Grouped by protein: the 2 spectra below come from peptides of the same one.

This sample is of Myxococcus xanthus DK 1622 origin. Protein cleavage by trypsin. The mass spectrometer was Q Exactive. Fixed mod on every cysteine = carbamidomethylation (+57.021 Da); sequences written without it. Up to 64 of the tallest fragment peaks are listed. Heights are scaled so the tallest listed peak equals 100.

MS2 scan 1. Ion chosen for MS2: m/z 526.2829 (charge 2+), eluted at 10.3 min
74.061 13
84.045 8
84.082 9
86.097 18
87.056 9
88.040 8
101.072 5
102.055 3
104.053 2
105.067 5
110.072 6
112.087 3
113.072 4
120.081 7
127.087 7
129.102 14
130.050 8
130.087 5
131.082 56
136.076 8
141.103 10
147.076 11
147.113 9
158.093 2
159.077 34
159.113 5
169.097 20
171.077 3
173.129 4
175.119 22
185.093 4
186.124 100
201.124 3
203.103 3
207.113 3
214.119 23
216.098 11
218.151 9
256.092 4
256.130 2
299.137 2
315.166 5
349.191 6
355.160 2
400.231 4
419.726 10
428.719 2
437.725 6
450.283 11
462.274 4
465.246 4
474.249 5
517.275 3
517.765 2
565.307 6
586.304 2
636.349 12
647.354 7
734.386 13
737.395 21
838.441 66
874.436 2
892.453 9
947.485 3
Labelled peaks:
175.119 → y1 +R
450.283 → y3 +FK
565.307 → y4 +D
636.349 → y5 +A
737.395 → y6 +T
838.441 → y7 +T
419.726 → y7++
214.119 → b2 +NV
315.166 → b3 +T
158.093 → y1-NH3
87.056 → a1
186.124 → a2
517.275 → parent-H2O++
517.765 → parent-NH3++
173.129 → int(VT-CO)
185.093 → int(TT-H2O)
201.124 → int(VT)
203.103 → int(TT)
74.061 → T immonium
84.082 → K-NH3 immonium
88.040 → D immonium
112.087 → R-NH3 immonium
120.081 → F immonium
Peptide call: NVTTADFKR
Assignment confidence: almost certain, 99%
Competing matches: none
Probable second peptide in the scan: SAGTSGQLMAK (2+), giving y1 147.113, b2 159.077, b3 216.098, y2 218.151, y3 349.191, y4 462.274, y6 647.354, y7 734.386, y9 892.453

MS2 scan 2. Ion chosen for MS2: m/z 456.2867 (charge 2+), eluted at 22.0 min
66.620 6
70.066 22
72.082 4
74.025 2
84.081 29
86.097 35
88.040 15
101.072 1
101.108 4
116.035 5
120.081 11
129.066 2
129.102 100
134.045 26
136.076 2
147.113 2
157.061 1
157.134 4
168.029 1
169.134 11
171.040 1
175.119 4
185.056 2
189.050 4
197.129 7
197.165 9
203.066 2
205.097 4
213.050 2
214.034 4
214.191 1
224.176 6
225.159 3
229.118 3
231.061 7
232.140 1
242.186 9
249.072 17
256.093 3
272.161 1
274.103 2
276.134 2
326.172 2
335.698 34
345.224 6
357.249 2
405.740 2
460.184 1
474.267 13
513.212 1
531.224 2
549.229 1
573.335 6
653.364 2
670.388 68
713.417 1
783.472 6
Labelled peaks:
175.119 → y1 +R
232.140 → y2 +G
345.224 → y3 +L
474.267 → y4 +E
573.335 → y5 +V
670.388 → y6 +P
335.698 → y6++
783.472 → y7 +L
242.186 → b2 +KL
653.364 → y6-NH3
224.176 → b2-H2O
225.159 → b2-NH3
101.108 → a1
214.191 → a2
169.134 → int(PV-CO)
197.129 → int(PV)
229.118 → int(VE)
326.172 → int(PVE)
70.066 → P immonium
72.082 → V immonium
84.081 → K-NH3 immonium
86.097 → L/I immonium
Peptide call: KLPVELGR
Assignment confidence: almost certain, 99%
Competing matches: none

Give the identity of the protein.
Peptidase M1 membrane alanine aminopeptidase domain-containing protein (MXAN_3159, Q1D7L1).

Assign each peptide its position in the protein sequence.
NVTTADFKR (792-800), KLPVELGR (991-998).

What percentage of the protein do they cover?
Sequence coverage is 2% (17 of 1103 residues).